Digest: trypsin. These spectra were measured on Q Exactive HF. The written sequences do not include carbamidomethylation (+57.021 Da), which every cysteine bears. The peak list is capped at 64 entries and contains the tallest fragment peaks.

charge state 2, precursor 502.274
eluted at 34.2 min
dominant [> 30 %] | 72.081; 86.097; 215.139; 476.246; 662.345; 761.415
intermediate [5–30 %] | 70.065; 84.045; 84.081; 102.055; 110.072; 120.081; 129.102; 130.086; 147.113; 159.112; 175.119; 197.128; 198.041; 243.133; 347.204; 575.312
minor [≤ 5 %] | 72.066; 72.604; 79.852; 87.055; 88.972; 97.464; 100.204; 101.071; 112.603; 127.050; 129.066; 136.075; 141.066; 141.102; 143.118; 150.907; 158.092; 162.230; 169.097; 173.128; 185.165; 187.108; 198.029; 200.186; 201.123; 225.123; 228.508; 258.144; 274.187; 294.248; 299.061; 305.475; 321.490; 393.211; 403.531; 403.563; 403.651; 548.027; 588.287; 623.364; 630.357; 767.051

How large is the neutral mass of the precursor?
By the relation M = (m/z − 1.00728) × 2, M is 1002.533 Da.

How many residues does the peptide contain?
Peptide length = 9 residues.

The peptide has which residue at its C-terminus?
Arginine (R)

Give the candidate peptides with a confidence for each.
1. ELVSVETAR	0.99

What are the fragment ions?
y1 = 175.119, y3 = 347.204, y4 = 476.246, y5 = 575.312, y6 = 662.345, y7 = 761.415, b2 = 243.133, y1-NH3 = 158.092, b2-H2O = 225.123, a1 = 102.055, a2 = 215.139, int. VS-CO = 159.112, int. VS-H2O = 169.097, int. VS = 187.108, Imm-V = 72.081, Imm-E-H2O = 84.045, Imm-L/I = 86.097

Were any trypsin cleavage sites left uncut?
None.